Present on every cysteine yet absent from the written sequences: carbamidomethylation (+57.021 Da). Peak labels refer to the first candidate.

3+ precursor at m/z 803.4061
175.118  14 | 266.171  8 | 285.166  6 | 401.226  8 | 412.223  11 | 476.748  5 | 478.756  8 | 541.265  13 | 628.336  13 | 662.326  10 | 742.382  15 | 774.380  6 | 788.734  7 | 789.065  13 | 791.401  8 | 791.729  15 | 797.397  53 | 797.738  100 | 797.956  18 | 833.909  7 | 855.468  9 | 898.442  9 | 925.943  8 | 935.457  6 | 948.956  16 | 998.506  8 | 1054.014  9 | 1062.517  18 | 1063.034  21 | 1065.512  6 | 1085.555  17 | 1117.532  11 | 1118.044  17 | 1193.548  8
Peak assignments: y1+ +R 175.118, y4++ +ISR 266.171, y6++ +YE 412.223, y7++ +E 476.748, y8++ +E 541.265, y10++ +IE 662.326, y13++ +ITE 833.909, y14++ +E 898.442, y15++ +T 948.956, y16++ +V 998.506, y17++ +Q 1062.517, b2+ +QR 285.166, b6+ 742.382, b7+ +I 855.468, b8++ +T 478.756, b9+ +E 1085.555, b18++ 1117.532, y3-NH3+ 401.226, y7-NH3+ 935.457, y9-NH3+ 1193.548, y17-NH3++ 1054.014, precursor-H2O+++ 797.397, precursor-NH3+++ 797.738
Proposed peptides:
  QRQVTEITEIEEEYEISRR, very high, 99%
Molecular formula: C101H166N30O38 | Precursor error: -0.6 ppm | Intensity explained: 74% | Backbone bonds with an ion: 13 of 18 | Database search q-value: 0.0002

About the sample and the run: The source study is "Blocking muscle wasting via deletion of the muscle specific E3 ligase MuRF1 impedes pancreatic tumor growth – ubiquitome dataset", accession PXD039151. Species sampled: Mus musculus. Experimental condition: material: tibialis anterior muscle (pooled); extract: diGly (K-ε-GG) ubiquitin remnant peptide enrichment. The peptides come from proteins digested with trypsin. Instrument = Orbitrap Fusion Lumos; fragmentation = HCD.